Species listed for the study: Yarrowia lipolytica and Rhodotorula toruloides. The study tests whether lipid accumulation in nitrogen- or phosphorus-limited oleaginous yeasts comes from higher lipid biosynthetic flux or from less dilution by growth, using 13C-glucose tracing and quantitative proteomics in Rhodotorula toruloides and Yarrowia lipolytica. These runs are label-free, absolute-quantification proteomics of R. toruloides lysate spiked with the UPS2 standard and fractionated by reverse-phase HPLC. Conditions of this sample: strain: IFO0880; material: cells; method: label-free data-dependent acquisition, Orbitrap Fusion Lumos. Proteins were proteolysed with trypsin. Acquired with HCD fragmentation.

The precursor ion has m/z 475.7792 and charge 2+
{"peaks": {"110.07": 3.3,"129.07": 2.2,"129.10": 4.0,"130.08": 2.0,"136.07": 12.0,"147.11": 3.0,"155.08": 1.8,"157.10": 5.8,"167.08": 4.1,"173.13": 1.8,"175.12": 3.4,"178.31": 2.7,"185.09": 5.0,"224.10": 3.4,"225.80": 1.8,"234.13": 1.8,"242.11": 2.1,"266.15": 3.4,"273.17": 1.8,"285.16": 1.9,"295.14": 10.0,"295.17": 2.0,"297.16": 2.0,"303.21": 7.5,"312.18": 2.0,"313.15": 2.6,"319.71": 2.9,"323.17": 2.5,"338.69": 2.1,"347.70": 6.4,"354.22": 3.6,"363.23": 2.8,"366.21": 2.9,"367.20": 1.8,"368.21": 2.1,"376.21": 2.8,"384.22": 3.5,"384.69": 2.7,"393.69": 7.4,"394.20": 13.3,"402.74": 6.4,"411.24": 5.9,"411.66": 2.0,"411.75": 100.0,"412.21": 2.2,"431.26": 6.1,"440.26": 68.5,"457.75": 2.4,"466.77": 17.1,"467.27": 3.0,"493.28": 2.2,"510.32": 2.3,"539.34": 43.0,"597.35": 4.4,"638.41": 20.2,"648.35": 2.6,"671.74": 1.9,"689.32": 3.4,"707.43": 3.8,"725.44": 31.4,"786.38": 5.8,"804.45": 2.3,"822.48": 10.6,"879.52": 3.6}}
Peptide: AGPSVVHRK
How sure: 99%
Next best: nothing close
Molecular formula: C41H71N15O11 | Theoretical neutral mass: 949.5457 Da | Matched intensity: 79% | Bond coverage: 7 of 8 | From protein: Actin (ACT1, A0A061B6H5) | Location: 365-373 | Cleavage: one end was not made by the enzyme | Order not shown by the fragments: V6-H7
What each peak is:
  411.75 y7++
  440.26 y8++
  539.34 y4
  725.44 y6
  638.41 y5
  466.77 prec-H2O++
  394.20 b5-H2O
  295.14 b4-H2O
  303.21 y2
  402.74 y7-H2O++
  431.26 y8-H2O++
  157.10 internal PS-CO
  185.09 internal PS
  167.08 internal PS-H2O
  129.10 y1-H2O
  707.43 y6-H2O
  879.52 y8
  354.22 y6-H2O++
  384.22 a5
  224.10 internal GPS-H2O
  110.07 immonium H
  147.11 y1
  467.27 prec-NH3++
  319.71 y5++
  363.23 y6++
  313.15 b4
  648.35 b7
  804.45 b8
  493.28 b6-H2O
  129.07 b2
  412.21 b5
  242.11 internal GPS
  130.08 y1-NH3
  155.08 internal GP